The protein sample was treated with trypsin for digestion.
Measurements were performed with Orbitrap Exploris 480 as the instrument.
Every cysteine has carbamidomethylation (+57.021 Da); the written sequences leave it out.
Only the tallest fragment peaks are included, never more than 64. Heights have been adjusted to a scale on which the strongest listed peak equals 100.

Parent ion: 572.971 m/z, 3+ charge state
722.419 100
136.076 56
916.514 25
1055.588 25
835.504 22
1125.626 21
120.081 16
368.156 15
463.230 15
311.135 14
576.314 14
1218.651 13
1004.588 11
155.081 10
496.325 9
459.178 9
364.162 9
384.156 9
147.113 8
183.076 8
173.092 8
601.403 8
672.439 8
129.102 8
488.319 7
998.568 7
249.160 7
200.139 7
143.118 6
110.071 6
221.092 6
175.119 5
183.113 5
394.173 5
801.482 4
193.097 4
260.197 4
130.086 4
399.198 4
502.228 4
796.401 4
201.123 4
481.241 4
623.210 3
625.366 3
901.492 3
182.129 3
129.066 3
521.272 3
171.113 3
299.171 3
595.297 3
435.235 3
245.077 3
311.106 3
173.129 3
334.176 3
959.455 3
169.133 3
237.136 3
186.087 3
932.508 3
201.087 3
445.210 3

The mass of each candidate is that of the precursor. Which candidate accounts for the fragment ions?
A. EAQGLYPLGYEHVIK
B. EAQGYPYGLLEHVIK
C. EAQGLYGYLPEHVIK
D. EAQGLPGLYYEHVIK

Answer: C
Ion matches (b and y): 7 for A, 5 for B, 10 for C and 6 for D.

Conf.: 99%
Explained peaks:
- 110.071: immonium H
- 129.102: y1-H2O
- 130.086: y1-NH3
- 136.076: immonium Y
- 143.118: internal GL-CO
- 147.113: y1
- 171.113: internal GL
- 173.092: a2
- 183.076: b2-H2O
- 186.087: internal QG
- 193.097: internal YG-CO
- 201.087: b2
- 221.092: internal YG
- 237.136: internal HV
- 260.197: y2
- 299.171: internal QGL
- 311.135: b3-H2O
- 334.176: internal GLY
- 364.162: internal PEH
- 368.156: b4-H2O
- 384.156: internal YGY
- 463.230: internal PEHV
- 481.241: b5-H2O
- 496.325: y4
- 576.314: internal PEHVI
- 625.366: y5
- 722.419: y6
- 835.504: y7
- 998.568: y8
- 1055.588: y9
- 1218.651: y10